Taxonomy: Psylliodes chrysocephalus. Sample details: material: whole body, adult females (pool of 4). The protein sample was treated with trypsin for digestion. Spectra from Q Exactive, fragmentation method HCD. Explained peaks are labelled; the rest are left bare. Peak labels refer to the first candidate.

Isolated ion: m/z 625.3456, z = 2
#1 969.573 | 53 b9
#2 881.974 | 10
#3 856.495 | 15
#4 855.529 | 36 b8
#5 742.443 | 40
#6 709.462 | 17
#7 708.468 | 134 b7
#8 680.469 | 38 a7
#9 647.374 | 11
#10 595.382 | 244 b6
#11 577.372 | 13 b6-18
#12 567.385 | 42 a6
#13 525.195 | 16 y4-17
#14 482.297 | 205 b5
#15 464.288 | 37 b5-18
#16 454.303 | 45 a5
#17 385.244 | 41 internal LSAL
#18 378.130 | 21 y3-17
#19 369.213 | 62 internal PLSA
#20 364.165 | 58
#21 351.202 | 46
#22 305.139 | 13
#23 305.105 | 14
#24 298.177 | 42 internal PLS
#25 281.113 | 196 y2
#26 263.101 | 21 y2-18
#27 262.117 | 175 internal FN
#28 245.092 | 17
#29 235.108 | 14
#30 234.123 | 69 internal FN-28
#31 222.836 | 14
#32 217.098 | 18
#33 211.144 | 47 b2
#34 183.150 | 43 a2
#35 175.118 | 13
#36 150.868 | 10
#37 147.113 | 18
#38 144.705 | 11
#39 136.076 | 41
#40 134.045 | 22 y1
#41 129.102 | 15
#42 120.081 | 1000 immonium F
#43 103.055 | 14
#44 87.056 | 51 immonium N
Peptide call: IPLSALIFNFD, 0.99
Modified residues: none
Formula: C61H92N12O16
Share of listed intensity explained: 87%
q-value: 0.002
Taxon: Psylliodes chrysocephalus
Neutral mass: 1248.677 Da
Termini: one end was not made by the enzyme
Residues the ladder does not order: I1-P2, L3-A5